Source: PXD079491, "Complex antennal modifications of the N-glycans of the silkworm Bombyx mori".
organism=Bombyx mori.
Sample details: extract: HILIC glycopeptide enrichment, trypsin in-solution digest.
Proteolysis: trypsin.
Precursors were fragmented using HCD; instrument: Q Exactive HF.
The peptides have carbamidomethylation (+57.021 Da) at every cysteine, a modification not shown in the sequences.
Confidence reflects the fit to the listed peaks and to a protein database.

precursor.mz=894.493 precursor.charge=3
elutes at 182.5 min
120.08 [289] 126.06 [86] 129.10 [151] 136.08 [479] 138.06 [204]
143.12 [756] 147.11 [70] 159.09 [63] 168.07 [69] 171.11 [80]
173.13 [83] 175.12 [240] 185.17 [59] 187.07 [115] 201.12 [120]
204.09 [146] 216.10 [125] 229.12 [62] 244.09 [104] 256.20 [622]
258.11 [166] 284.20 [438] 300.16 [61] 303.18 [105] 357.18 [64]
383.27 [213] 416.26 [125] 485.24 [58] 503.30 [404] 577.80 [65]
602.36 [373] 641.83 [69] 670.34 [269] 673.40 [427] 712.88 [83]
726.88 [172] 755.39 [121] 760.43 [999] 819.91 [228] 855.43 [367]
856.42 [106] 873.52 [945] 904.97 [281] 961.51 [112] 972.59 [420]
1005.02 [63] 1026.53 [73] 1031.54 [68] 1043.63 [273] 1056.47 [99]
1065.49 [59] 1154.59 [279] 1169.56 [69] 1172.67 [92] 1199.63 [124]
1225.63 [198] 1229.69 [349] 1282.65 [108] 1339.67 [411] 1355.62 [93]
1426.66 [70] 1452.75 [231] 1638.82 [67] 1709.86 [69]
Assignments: none
Match: not identified